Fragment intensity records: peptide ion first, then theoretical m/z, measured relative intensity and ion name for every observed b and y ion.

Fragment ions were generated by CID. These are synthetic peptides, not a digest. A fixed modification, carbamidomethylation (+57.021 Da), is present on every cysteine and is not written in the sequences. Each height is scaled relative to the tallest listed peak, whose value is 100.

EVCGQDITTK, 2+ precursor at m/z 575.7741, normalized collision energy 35
229.118 4 b2
248.160 11 y2
349.208 53 y3
389.149 3 b3
446.170 2 b4
461.719 100 y8^2+
462.292 34 y4
689.256 2 b6
705.378 7 y6
762.399 51 y7
802.340 4 b7
922.430 21 y8
1004.435 1 b9

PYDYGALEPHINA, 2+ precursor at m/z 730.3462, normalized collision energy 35
261.123 2 b2
317.182 1 y3
376.150 14 b3
397.214 1 y7^2+
432.732 1 y8^2+
454.241 4 y4
539.214 8 b4
542.775 3 y10^2+
551.294 44 y5
572.259 21 b10^2+
596.235 14 b5
628.801 25 b11^2+
667.272 15 b6
680.336 18 y6
681.820 6 y12^2+
685.822 100 b12^2+
780.356 12 b7
793.420 15 y7
864.457 7 y8
909.399 30 b8
921.479 23 y9
1084.542 10 y10
1143.510 3 b10
1199.569 13 y11
1256.595 12 b11
1362.632 2 y12

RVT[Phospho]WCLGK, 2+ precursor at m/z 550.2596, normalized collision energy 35
204.134 17 y2
239.128 1 y4^2+
256.177 20 b2
312.139 4 b4^2+
317.218 19 y3
332.168 1 y5^2+
392.154 2 b5^2+
437.191 9 b3
448.696 5 b6^2+
472.209 5 y7^2+
477.249 20 y4
623.270 3 b4
663.328 100 y5
783.301 11 b5
844.342 6 y6
896.385 23 b6
943.411 2 y7
953.406 14 b7

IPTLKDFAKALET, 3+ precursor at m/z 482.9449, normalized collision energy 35
211.144 13 b2
249.108 2 y2
277.189 2 b5^2+
312.192 4 b3
316.684 2 y6^2+
334.703 11 b6^2+
362.192 2 y3
408.237 7 b7^2+
425.276 11 b4
433.229 21 y4
443.755 37 b8^2+
447.732 13 y8^2+
507.803 3 b9^2+
511.779 2 y9^2+
543.321 11 b10^2+
553.371 8 b5
561.324 5 y5
568.322 6 y10^2+
599.863 8 b11^2+
618.845 100 y11^2+
632.361 7 y6
664.385 69 b12^2+
667.372 8 y12^2+
668.398 7 b6
779.430 8 y7
886.503 3 b8
894.457 3 y8

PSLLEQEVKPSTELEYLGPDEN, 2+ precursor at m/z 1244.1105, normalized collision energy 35
411.260 2 b4
474.183 31 y4
531.205 85 y5
540.303 9 b5
604.830 1 b11^2+
644.289 28 y6
668.361 17 b6
776.417 3 b14^2+
797.404 22 b7
807.352 35 y7
840.938 4 b15^2+
896.472 73 b8
922.470 8 b16^2+
936.395 6 y8
979.012 15 b17^2+
1007.523 4 b18^2+
1024.567 89 b9
1038.984 4 y18^2+
1049.479 14 y9
1056.049 3 b19^2+
1095.526 3 y19^2+
1113.562 18 b20^2+
1121.620 7 b10
1178.084 27 b21^2+
1178.521 35 y10
1195.584 21 y21^2+
1208.652 8 b11
1279.569 2 y11
1309.700 12 b12
1366.601 5 y12
1438.742 16 b13
1463.654 73 y13
1551.826 22 b14
1591.749 36 y14
1680.869 57 b15
1690.817 16 y15
1819.860 5 y16
1843.932 52 b16
1957.016 100 b17

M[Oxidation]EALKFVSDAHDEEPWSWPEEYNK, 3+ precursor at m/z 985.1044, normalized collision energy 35
277.085 1 b2
348.122 8 b3
368.689 2 b6^2+
418.223 1 b7^2+
424.219 8 y3
461.206 6 b4
461.739 2 b8^2+
483.222 1 y7^2+
519.252 3 b9^2+
526.738 3 y8^2+
553.262 9 y4
554.771 5 b10^2+
589.301 3 b5
623.300 10 b11^2+
668.304 12 y10^2+
680.814 35 b12^2+
682.304 10 y5
732.825 2 y11^2+
736.370 9 b6
745.335 24 b13^2+
779.357 95 y6
797.346 4 y12^2+
809.856 100 b14^2+
835.438 11 b7
854.860 5 y13^2+
858.383 10 b15^2+
922.470 7 b8
923.389 17 y14^2+
951.422 21 b16^2+
958.908 70 y15^2+
965.436 37 y7
1016.421 4 y16^2+
1037.497 37 b9
1052.468 28 y8
1059.937 8 y17^2+
1087.978 41 b18^2+
1108.534 10 b10
1109.472 13 y18^2+
1136.504 2 b19^2+
1183.006 23 y19^2+
1201.026 10 b20^2+
1238.548 10 y9
1245.593 4 b11
1247.053 8 y20^2+
1265.547 11 b21^2+
1303.595 9 y21^2+
1335.600 86 y10
1339.114 13 y22^2+
1347.079 3 b22^2+
1360.620 2 b12
1404.100 6 b23^2+
1464.643 10 y11
1489.663 2 b13
1593.686 10 y12
1618.705 7 b14
1708.713 9 y13

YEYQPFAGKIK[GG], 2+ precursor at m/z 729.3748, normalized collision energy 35
261.156 5 y1
293.113 19 b2
374.240 6 y2
437.761 5 y7^2+
456.177 10 b3
501.790 2 y8^2+
502.335 4 y3
559.356 18 y4
583.322 4 y9^2+
584.235 20 b4
630.393 9 y5
681.288 1 b5
777.462 4 y6
828.356 3 b6
874.515 100 y7
899.393 7 b7
956.415 1 b8
1002.573 3 y8
1084.510 3 b9
1165.636 4 y9
1197.594 8 b10

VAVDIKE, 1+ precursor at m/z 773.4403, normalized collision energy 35
270.181 5 b3
276.155 37 y2
385.208 53 b4
389.239 44 y3
498.292 100 b5
504.266 24 y4
603.335 27 y5
626.387 22 b6
674.372 4 y6

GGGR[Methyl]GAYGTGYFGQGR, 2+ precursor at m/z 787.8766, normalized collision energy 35
342.188 12 b4
360.199 7 y3
396.193 4 b9^2+
399.210 4 b5
417.220 14 y4
424.704 5 b10^2+
443.214 3 y8^2+
470.247 11 b6
471.725 6 y9^2+
506.236 6 b11^2+
553.257 7 y10^2+
564.289 22 y5
579.770 1 b12^2+
588.775 7 y11^2+
608.281 4 b13^2+
617.286 7 y12^2+
633.310 17 b7
672.310 17 b14^2+
690.332 12 b8
700.821 9 b15^2+
702.344 5 y13^2+
727.352 14 y6
730.855 17 y14^2+
759.366 35 y15^2+
784.374 2 y7
791.379 2 b9
848.401 14 b10
885.421 16 y8
942.443 64 y9
1011.464 41 b11
1105.506 53 y10
1158.533 43 b12
1176.543 30 y11
1215.554 27 b13
1233.565 100 y12
1343.613 9 b14
1400.634 21 b15
1403.682 2 y13

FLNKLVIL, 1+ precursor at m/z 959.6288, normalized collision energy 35
375.203 3 b3
503.298 8 b4
585.433 2 y5
616.382 20 b5
699.476 2 y6
715.450 70 b6
828.534 100 b7

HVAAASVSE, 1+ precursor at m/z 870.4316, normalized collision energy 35
334.161 4 y3
379.209 8 b4
450.246 16 b5
537.278 14 b6
563.267 3 y6
634.304 24 y7
636.346 100 b7
723.378 47 b8
733.373 4 y8

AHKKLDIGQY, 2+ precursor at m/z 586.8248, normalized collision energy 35
182.081 7 y1
209.103 18 b2
310.140 5 y2
337.198 5 b3
367.161 4 y3
403.748 2 b7^2+
418.729 1 y7^2+
432.259 2 b8^2+
465.293 8 b4
480.245 10 y4
482.777 8 y8^2+
496.288 100 b9^2+
551.306 14 y9^2+
578.377 43 b5
595.272 2 y5
693.404 20 b6
708.356 5 y6
806.488 23 b7
836.451 22 y7
863.510 10 b8
964.546 37 y8
991.568 5 b9

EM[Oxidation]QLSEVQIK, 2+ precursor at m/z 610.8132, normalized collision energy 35
260.197 8 y2
277.085 2 b2
388.255 27 y3
405.144 2 b3
472.774 11 y8^2+
487.324 27 y4
518.228 6 b4
546.292 5 y9^2+
616.366 15 y5
703.398 100 y6
734.303 4 b6
816.483 21 y7
833.371 2 b7
944.541 17 y8
961.430 4 b8
1074.514 6 b9

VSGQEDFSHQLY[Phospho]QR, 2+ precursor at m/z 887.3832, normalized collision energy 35
303.178 5 y2
372.188 2 b4
501.230 4 b5
506.224 2 y7^2+
546.207 20 y3
579.758 5 y8^2+
614.783 4 b11^2+
616.257 4 b6
637.272 3 y9^2+
659.291 17 y4
701.793 10 y10^2+
736.298 3 b12^2+
763.326 3 b7
765.822 4 y11^2+
794.333 36 y12^2+
800.327 3 b13^2+
837.849 100 y13^2+
850.358 3 b8
924.409 18 y6
987.417 6 b9
1011.441 16 y7
1115.475 15 b10
1158.509 24 y8
1228.559 16 b11
1273.536 9 y9
1402.579 3 y10
1471.589 4 b12
1599.648 6 b13